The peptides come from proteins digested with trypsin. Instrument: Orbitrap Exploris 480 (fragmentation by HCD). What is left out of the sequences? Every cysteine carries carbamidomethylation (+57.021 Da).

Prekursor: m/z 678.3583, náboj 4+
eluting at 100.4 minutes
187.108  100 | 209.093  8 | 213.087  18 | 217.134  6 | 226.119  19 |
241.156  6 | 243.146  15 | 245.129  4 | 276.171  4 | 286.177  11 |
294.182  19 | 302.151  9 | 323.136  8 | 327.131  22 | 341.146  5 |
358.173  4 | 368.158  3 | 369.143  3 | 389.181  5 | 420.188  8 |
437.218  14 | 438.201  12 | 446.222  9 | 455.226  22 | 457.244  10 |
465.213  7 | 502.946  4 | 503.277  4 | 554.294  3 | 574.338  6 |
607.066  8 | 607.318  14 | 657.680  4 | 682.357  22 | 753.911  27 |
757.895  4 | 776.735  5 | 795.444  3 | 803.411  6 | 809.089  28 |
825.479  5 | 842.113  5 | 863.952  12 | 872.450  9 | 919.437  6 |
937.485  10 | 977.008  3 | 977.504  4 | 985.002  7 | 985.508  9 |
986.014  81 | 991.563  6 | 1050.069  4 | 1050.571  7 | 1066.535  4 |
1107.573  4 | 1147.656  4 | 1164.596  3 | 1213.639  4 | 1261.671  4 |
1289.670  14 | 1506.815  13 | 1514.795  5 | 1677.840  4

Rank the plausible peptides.
SVVPDNKPFGYPFDRPVLPQYFK [99%]

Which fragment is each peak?
294.182,y2
457.244,y3
682.357,y5
795.444,y6
991.563,y8
1147.656,y9
574.338,y9 2+
1506.815,y12
753.911,y12 2+
502.946,y12 3+
863.952,y14 2+
937.485,y15 2+
986.014,y16 2+
657.680,y16 3+
1050.069,y17 2+
1164.596,y19 2+
776.735,y19 3+
809.089,y20 3+
607.066,y20 4+
842.113,y21 3+
187.108,b2
286.177,b3
276.171,y2-H2O
977.008,y16-H2O 2+
977.504,y16-NH3 2+
213.087,PD internal
217.134,PF-CO internal
226.119,PQ internal
243.146,NK internal
245.129,PF internal
302.151,PFG internal
327.131,PDN internal
358.173,DNK internal
389.181,PQY internal
455.226,PDNK internal
465.213,PFGY internal
503.277,y12 3+ 13C
607.318,y20 4+ 13C
1050.571,y17 2+ 13C